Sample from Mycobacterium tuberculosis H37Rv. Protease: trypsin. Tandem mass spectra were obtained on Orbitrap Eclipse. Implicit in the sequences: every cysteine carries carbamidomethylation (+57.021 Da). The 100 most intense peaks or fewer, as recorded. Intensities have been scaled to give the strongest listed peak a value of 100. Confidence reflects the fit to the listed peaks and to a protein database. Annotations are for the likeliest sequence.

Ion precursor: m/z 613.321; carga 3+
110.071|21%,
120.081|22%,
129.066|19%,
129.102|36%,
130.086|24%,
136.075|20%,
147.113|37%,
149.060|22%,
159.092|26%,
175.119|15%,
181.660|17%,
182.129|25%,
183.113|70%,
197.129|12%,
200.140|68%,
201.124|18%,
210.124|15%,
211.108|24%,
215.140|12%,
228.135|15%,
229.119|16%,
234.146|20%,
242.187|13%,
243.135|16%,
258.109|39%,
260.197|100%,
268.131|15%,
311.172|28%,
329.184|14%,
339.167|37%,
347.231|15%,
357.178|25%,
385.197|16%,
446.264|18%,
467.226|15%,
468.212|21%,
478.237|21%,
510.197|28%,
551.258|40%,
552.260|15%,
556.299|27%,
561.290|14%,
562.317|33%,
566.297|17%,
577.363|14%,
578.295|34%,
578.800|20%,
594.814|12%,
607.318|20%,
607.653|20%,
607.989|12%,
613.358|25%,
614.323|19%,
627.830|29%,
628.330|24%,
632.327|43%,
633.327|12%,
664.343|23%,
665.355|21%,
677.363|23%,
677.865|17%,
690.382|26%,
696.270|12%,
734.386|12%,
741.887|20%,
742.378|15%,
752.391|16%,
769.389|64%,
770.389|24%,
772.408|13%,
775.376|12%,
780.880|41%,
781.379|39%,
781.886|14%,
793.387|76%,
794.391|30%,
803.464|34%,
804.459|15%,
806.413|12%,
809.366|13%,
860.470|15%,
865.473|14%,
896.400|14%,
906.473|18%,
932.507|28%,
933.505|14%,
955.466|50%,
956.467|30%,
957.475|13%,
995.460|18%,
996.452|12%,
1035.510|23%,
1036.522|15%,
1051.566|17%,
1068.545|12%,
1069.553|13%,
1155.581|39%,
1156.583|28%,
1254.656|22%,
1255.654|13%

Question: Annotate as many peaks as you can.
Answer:
- 110.071: imm. H
- 129.066: int(GA)
- 129.102: y1-H2O+
- 130.086: y1-NH3+
- 147.113: y1+
- 159.092: imm. W
- 183.113: int(SL-H2O)
- 200.140: a2+
- 201.124: int(SL)
- 210.124: b2-H2O+
- 211.108: b2-NH3+
- 228.135: b2+
- 229.119: int(EV)
- 242.187: y2-H2O+
- 258.109: int(GAE)
- 260.197: y2+
- 268.131: b3-NH3+
- 339.167: b4-NH3+
- 357.178: int(VGAE)
- 385.197: y7++
- 446.264: y4+
- 467.226: b5-H2O+
- 468.212: b5-NH3+
- 478.237: y8++
- 561.290: y5+
- 566.297: b6-H2O+
- 578.295: y10++
- 578.800: y10++ isotope
- 594.814: b11-H2O++
- 607.318: precursor-H2O+++
- 607.653: precursor-H2O+++ isotope
- 607.989: precursor-H2O+++ 2nd isotope
- 627.830: y11++
- 628.330: y11++ isotope
- 632.327: y6+
- 633.327: y6+ isotope
- 677.363: y12++
- 677.865: y12++ isotope
- 741.887: y13++
- 752.391: b8-H2O+
- 769.389: y7+
- 770.389: y7+ isotope
- 780.880: b15-H2O++
- 781.379: b15-H2O++ isotope
- 781.886: b15-H2O++ 2nd isotope
- 865.473: b9-H2O+
- 955.466: y8+
- 956.467: y8+ isotope
- 957.475: y8+ 2nd isotope
- 1051.566: b10-H2O+
- 1068.545: y9+
- 1069.553: y9+ isotope
- 1155.581: y10+
- 1156.583: y10+ isotope
- 1254.656: y11+
- 1255.654: y11+ isotope

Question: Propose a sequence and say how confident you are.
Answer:
- QVGAEVVSLWHADADLK, probability 0.99

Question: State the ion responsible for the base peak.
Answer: Peak m/z 260.197 -> y2+: the last 2 residues (LK), charge 1+.

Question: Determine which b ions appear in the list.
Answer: b2.

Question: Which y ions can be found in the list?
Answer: y1, y2, y4, y5, y6, y7, y8, y9, y10, y11, y12 and y13.